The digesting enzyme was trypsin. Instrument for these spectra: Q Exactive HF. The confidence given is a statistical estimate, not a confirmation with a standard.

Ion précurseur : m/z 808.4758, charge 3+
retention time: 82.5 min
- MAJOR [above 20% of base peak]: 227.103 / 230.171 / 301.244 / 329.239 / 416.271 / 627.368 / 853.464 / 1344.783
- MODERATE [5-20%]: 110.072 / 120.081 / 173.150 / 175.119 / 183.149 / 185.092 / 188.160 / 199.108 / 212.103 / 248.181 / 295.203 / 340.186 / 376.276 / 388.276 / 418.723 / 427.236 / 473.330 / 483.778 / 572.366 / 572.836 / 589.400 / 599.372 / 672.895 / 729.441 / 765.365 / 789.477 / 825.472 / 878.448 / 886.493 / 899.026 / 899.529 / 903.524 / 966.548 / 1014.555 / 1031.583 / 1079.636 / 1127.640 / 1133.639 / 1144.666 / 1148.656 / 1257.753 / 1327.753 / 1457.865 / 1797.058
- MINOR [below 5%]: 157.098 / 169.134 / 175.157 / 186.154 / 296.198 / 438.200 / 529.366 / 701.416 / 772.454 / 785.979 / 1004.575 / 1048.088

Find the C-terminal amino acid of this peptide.
Arginine, R.

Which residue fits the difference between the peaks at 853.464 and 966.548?
For a gap of 113.084, the match is leucine or isoleucine (L/I), with residue mass 113.084.

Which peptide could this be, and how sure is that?
(tmt)-VSPNPELLSLLQNAEGK(tmt)R (very high)

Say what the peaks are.
175.119 -> y1; 589.400 -> y3; 295.203 -> y3^2+; 789.477 -> y5; 903.524 -> y6; 1031.583 -> y7; 1144.666 -> y8; 572.836 -> y8^2+; 1257.753 -> y9; 1344.783 -> y10; 672.895 -> y10^2+; 1457.865 -> y11; 729.441 -> y11^2+; 785.979 -> y12^2+; 1797.058 -> y14; 899.026 -> y14^2+; 1004.575 -> y16^2+; 1048.088 -> y17^2+; 329.239 -> b1; 416.271 -> b2; 627.368 -> b4; 853.464 -> b6; 966.548 -> b7; 1079.636 -> b8; 701.416 -> y4-17; 772.454 -> y5-17; 886.493 -> y6-17; 1014.555 -> y7-17; 1127.640 -> y8-17; 1327.753 -> y10-17; 1148.656 -> b9-18; 301.244 -> a1; 388.276 -> a2; 599.372 -> a4; 825.472 -> a6; 157.098 -> internal SP-28; 185.092 -> internal SP; 199.108 -> internal PE-28; 212.103 -> internal PN; 227.103 -> internal PE; 340.186 -> internal PEL; 438.200 -> internal PNPE; 230.171 -> cleaved tag; 899.529 -> y14^2+ iso1

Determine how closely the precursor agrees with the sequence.
Error +4.4 ppm vs. calculated m/z 808.4723.

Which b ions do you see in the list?
b1, b2, b4, b6, b7 and b8.

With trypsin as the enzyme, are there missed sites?
missed=1; after K17.

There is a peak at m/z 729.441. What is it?
That's y11^2+ at m/z 729.441, in other words the last 11 residues (LSLLQNAEGKR), charge 2+.